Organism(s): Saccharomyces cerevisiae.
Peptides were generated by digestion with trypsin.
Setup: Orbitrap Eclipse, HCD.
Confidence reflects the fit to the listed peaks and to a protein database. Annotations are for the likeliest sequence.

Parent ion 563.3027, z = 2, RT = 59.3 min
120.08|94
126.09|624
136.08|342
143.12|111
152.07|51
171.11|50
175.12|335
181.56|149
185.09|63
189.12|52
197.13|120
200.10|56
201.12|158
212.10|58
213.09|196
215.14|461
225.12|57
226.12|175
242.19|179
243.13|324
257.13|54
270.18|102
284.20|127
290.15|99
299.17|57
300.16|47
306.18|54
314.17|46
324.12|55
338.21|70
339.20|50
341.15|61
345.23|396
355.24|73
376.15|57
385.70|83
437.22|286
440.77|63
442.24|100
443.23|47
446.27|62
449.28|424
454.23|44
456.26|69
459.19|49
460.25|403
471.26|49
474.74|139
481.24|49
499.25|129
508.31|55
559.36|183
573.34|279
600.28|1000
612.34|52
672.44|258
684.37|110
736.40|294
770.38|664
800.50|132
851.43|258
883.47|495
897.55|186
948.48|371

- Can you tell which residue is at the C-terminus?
  That is arginine (R).

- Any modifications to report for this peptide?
  The answer is yes: acetylation on K4.

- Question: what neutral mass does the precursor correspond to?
  Result 1124.591 Da; calc: (m/z − 1.00728) × 2.

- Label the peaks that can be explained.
  175.12: y1 | 290.15: y2 | 437.22: y3 | 600.28: y4 | 770.38: y5 | 385.70: y5^2 | 883.47: y6 | 442.24: y6^2 | 243.13: b2 | 225.12: b2-18 | 338.21: b3-18 | 508.31: b4-18 | 215.14: a2 | 481.24: internal K(+42.01)YF | 120.08: imm(F) | 126.09: imm(K(ac)-17) | 136.08: imm(Y) | 143.12: imm(K(ac))

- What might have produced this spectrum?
  #1 ELLK(+42.01)YFDR (confidence 0.99)

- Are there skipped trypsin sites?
  No site was missed.